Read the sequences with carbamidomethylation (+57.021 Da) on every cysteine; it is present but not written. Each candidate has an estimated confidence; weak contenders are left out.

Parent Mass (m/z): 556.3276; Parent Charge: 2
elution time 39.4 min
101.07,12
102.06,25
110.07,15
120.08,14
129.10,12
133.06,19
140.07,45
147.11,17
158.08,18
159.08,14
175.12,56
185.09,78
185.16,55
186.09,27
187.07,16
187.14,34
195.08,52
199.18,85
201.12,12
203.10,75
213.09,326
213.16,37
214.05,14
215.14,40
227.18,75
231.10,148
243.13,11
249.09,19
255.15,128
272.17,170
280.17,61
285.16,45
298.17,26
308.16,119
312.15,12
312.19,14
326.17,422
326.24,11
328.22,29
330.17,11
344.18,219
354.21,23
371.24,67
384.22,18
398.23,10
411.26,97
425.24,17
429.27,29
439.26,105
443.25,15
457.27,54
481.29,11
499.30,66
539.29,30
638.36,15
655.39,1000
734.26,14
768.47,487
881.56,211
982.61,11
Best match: ETLLVGQVPR [99%]
Mods: none; Theoretical neutral mass: 1110.6397 Da; Error: +0.8 ppm; Bond coverage: 8 of 9; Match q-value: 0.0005; Protein: Alkyl hydroperoxide reductase Rv2159c (Rv2159c, O06218); Residues: 56-65; Organism: Mycobacterium tuberculosis; Precursor neutral mass: 1110.641 Da; Residues whose order the peaks leave open: V5-G6
Marked peaks:
- 101.07: immonium Q
- 102.06: a1
- 175.12: y1
- 185.16: int(LV-CO)
- 186.09: int(GQ)
- 187.14: int(TL-CO)
- 199.18: int(LL-CO)
- 203.10: a2
- 213.09: b2-H2O
- 213.16: int(LV)
- 215.14: int(TL)
- 227.18: int(LL)
- 231.10: b2
- 255.15: y2-NH3
- 272.17: y2
- 285.16: int(VGQ)
- 326.17: b3-H2O
- 326.24: int(LLV)
- 328.22: int(TLL)
- 344.18: b3
- 354.21: y3-NH3
- 371.24: y3
- 384.22: int(VGQV)
- 429.27: a4
- 439.26: b4-H2O
- 457.27: b4
- 481.29: y4-H2O
- 499.30: y4
- 539.29: y5-NH3
- 638.36: y6-NH3
- 655.39: y6
- 768.47: y7
- 881.56: y8
- 982.61: y9

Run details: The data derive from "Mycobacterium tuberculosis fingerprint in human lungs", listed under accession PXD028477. Species listed for the study: Homo sapiens and Mycobacterium tuberculosis H37Rv. The sample: material: exhaled breath condensate; extract: total protein, trypsin digest. Proteins were subjected to digestion with trypsin. The spectra were recorded on Q Exactive HF-X.